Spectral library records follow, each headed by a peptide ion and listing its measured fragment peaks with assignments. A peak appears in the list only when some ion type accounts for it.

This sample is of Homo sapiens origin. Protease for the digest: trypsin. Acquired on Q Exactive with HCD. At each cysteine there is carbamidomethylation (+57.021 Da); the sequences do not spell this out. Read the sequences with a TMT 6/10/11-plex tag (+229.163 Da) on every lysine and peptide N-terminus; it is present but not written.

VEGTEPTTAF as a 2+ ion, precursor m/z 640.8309
[120.081, 8] "imm(F)"
[145.097, 7] "int. TA-28"
[155.081, 2] "int. TA-18"
[166.086, 17] "y1"
[171.113, 4] "int. PT-28"
[173.092, 6] "int. TA"
[181.097, 11] "int. PT-18"
[199.108, 4] "int. PT"
[230.170, 16] "whole tag"
[237.123, 6] "y2"
[301.244, 4] "a1"
[329.238, 12] "b1"
[430.285, 2] "a2"
[458.281, 14] "b2"
[487.308, 2] "a3"
[515.302, 11] "b3"
[588.354, 9] "a4"
[598.340, 12] "b4-18"
[616.350, 24] "b4"
[717.398, 24] "a5"
[727.382, 8] "b5-18"
[745.392, 100] "b5"
[842.451, 3] "b6"
[915.500, 3] "a7"
[925.482, 11] "b7-18"
[943.494, 4] "b7"
[1026.530, 4] "b8-18"
Reliability: very strong

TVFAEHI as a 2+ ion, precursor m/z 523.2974
[120.081, 9] "imm(F)"
[201.087, 1] "int. AE"
[230.170, 20] "whole tag"
[249.098, 12] "int. EH-18"
[251.150, 8] "y2-18"
[267.109, 12] "int. EH"
[269.160, 40] "y2"
[303.223, 6] "a1"
[318.182, 1] "int. VFA"
[331.218, 32] "b1"
[348.156, 1] "int. FAE"
[380.192, 2] "y3-18"
[402.292, 11] "a2"
[412.275, 6] "b2-18"
[430.286, 57] "b2"
[457.750, 9] "b6^2"
[549.360, 14] "a3"
[577.354, 100] "b3"
[620.397, 17] "a4"
[648.391, 85] "b4"
[749.439, 39] "a5"
[777.434, 97] "b5"
Reliability: very strong